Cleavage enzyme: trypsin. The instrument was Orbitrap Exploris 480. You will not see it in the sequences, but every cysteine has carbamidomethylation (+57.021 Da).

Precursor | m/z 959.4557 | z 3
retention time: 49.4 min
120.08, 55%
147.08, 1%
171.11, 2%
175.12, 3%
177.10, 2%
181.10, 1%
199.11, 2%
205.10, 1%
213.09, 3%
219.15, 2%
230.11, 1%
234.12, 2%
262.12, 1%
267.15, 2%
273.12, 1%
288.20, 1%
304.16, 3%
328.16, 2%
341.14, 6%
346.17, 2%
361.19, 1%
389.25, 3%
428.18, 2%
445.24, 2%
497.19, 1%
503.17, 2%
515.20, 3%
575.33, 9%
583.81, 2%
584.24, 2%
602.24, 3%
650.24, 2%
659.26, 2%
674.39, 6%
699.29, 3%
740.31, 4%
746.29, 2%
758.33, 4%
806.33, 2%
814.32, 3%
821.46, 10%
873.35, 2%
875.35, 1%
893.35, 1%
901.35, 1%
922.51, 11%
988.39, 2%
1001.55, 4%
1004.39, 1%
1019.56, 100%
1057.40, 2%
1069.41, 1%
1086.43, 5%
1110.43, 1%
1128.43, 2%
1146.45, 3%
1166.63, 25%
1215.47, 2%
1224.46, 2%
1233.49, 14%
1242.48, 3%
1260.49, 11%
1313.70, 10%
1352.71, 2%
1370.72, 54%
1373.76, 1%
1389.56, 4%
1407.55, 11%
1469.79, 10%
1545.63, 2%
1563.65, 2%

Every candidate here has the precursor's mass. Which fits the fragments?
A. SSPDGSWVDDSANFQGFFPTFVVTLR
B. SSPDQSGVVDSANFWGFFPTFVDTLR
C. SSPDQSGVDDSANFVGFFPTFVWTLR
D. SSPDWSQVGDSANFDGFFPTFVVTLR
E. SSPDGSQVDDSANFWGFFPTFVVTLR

Pick C, SSPDQSGVDDSANFVGFFPTFVWTLR.

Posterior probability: 0.99
Assigned peaks: 120.08: imm(F); 147.08: a2; 171.11: internal PT-28; 175.12: y1; 177.10: internal GF-28; 181.10: internal PT-18; 199.11: internal PT; 205.10: internal GF; 213.09: internal PD; 234.12: internal NF-28; 262.12: internal NF; 273.12: internal QSG; 288.20: y2; 304.16: internal FVG; 328.16: internal FPT-18; 341.14: internal PDQ; 346.17: internal FPT; 361.19: internal NFV; 389.25: y3; 428.18: internal SPDQ; 445.24: internal PTFV; 497.19: b5-18; 515.20: b5; 575.33: y4; 583.81: y9^2; 602.24: b6; 659.26: b7; 674.39: y5; 758.33: b8; 821.46: y6; 873.35: b9; 922.51: y7; 988.39: b10; 1001.55: y8-18; 1019.56: y8; 1057.40: b11-18; 1128.43: b12-18; 1146.45: b12; 1166.63: y9; 1242.48: b13-18; 1260.49: b13; 1313.70: y10; 1352.71: y11-18; 1370.72: y11; 1407.55: b14; 1469.79: y12; 1545.63: b16-18; 1563.65: b16